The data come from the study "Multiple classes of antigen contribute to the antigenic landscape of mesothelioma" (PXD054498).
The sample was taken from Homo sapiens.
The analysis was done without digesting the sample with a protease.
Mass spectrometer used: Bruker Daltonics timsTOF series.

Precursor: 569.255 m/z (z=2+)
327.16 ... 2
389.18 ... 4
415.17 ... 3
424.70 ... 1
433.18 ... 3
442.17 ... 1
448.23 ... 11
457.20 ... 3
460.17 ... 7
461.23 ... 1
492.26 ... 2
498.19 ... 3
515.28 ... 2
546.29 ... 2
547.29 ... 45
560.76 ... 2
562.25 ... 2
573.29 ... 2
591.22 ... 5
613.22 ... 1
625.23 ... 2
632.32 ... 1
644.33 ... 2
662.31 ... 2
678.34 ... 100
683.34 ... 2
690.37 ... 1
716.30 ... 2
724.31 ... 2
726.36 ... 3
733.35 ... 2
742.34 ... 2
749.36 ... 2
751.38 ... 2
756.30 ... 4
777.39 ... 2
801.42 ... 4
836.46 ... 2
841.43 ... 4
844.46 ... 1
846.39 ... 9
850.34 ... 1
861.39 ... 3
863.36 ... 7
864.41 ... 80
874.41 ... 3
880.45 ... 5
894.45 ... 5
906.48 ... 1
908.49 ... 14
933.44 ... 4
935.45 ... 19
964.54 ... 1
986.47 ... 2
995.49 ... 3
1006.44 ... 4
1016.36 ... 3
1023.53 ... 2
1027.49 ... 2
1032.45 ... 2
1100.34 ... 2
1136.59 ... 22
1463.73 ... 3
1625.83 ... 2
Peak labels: 448.23 = y3, 547.29 = y4, 678.34 = y5, 864.41 = y6, 935.45 = y7, 460.17 = b4, 591.22 = b5, 846.39 = b7, 933.44 = b8, 442.17 = b4-H2O, 573.29 = internal-WMVR
Best match: DSAWMVRSW - 99%
Protein match: [F-actin]-monooxygenase MICAL3 (MICAL3, Q7RTP6)
Location: 420-428